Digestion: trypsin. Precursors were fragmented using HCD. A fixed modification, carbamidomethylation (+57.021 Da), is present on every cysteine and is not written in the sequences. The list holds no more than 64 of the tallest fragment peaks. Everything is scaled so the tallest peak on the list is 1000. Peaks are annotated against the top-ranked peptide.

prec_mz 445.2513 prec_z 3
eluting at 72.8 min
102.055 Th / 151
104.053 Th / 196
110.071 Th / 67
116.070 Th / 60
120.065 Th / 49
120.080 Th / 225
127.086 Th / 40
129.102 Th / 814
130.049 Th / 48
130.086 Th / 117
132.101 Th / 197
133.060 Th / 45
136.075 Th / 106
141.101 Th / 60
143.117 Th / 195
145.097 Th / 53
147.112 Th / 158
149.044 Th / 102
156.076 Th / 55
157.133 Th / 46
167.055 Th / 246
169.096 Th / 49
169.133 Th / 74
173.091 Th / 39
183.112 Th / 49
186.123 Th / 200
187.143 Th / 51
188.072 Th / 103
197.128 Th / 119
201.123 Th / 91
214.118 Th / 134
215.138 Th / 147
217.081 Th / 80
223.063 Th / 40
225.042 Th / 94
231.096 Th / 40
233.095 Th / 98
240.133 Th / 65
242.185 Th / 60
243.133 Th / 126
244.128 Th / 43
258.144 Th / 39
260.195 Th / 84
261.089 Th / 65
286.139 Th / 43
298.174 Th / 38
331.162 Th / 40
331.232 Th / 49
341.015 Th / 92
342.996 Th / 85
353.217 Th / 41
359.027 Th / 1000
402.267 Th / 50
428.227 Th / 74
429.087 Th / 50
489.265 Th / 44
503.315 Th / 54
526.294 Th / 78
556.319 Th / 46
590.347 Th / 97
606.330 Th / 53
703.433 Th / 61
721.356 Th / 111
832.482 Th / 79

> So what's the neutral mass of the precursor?
The m/z less the proton mass (1.00728), all multiplied by 3, is 1332.732 Da.

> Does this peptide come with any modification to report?
No, none.

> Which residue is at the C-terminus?
K = lysine.

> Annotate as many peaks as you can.
y1 +K (147.112) | y2 +L (260.195) | y3 +A (331.232) | y4 +A (402.267) | y5 +T (503.315) | y6 +S (590.347) | y7 +I (703.433) | b2 +ME (261.089) | y1-H2O (129.102) | y1-NH3 (130.086) | y2-H2O (242.185) | a2 (233.095) | immonium E (102.055) | immonium M (104.053)

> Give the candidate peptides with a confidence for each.
MEIKEISTAALK
ID confidence: 99%